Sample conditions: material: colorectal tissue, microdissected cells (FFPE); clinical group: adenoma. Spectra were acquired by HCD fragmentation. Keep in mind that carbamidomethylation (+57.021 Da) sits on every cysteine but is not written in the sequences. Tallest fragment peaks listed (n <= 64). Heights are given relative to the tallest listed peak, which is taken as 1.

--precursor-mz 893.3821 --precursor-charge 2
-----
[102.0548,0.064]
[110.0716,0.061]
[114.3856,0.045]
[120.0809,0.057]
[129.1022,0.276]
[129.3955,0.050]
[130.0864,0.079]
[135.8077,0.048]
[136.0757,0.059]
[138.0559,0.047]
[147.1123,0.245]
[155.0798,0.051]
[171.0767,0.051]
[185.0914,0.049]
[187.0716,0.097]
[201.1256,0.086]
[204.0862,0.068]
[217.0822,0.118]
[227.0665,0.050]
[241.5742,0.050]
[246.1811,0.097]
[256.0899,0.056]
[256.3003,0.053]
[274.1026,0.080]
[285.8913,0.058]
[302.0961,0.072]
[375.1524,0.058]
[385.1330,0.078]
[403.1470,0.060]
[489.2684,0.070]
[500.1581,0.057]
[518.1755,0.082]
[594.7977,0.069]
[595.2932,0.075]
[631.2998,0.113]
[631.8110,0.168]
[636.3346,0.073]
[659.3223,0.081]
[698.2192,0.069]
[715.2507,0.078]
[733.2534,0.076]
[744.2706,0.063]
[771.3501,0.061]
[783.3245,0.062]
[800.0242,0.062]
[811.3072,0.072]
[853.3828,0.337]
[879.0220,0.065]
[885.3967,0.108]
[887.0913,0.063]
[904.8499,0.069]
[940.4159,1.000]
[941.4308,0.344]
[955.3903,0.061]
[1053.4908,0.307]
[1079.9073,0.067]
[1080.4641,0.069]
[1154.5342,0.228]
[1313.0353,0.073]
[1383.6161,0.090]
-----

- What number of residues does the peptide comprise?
  Peptide length = 16 residues.

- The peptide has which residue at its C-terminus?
  It is lysine (K).

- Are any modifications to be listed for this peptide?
  No modification to report.

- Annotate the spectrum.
  y1 = 147.1123, y2 = 246.1811, y4 = 489.2684, y5 = 636.3346, y7 = 853.3828, y8 = 940.4159, y9 = 1053.4908, y10 = 1154.5342, y12 = 1383.6161, b2 = 217.0822, b3 = 274.1026, b4 = 403.1470, b5 = 518.1755, b7 = 733.2534, y1-H2O = 129.1022, y1-NH3 = 130.0864, b3-H2O = 256.0899, b4-H2O = 385.1330, b5-H2O = 500.1581, b7-H2O = 715.2507, a4 = 375.1524, int GE = 187.0716, int DGE = 302.0961, imm(E) = 102.0548, imm(F) = 120.0809

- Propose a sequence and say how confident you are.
  TDGEDNTISGCFNEVK
Probability: 99%